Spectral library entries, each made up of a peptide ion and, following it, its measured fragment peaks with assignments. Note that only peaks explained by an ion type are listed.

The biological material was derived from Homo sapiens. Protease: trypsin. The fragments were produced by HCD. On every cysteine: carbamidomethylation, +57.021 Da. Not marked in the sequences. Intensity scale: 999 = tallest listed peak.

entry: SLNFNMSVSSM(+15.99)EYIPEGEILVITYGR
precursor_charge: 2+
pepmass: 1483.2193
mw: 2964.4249
mass: [120.08,173.13,175.12,201.12,215.11,232.14,234.12,246.09,262.12,315.17,376.16,395.20,434.24,444.23,462.23,496.25,507.20,558.27,559.25,609.33,639.33,689.30,690.29,707.32,708.41,776.34,777.32,794.35,821.49,875.41,876.40,893.41,934.57,962.43,963.44,980.45,1063.61,1120.64,1249.67,1328.73,1346.73,1459.81,1488.61,1489.60,1506.62,1601.70,1602.71,1622.89,1751.92,1898.95,1921.99,1985.98,2009.02,2073.01,2172.09]
I: [13,21,30,15,16,112,20,12,52,37,37,101,18,17,25,400,29,16,45,409,12,32,46,86,160,21,31,21,130,67,42,33,52,13,15,16,13,82,18,18,999,113,13,15,12,13,24,51,24,13,12,22,28,60,11]
ann: ["imm. F","a2","y1","b2","y2-NH3","y2","internal-NF-CO","internal-NM","internal-NF","b3","internal-NFN","y3","a4","b4-H2O","b4","y4","internal-NFNM","b5-H2O","b5-NH3","y5","internal-PEGEIL","b6-H2O","b6-NH3","b6","y6","b7-H2O","b7-NH3","b7","y7","b8-H2O","b8-NH3","b8","y8","b9-H2O","b9-H2O isotope","b9","y9","y10","y11","y12-H2O","y12","y13","b13-H2O","b13-NH3","b13","b14-H2O","b14-H2O isotope","y14","y15","y16","y17-CH4SO","y17","y18-CH4SO","y18","y19"]
Certainty: 0.99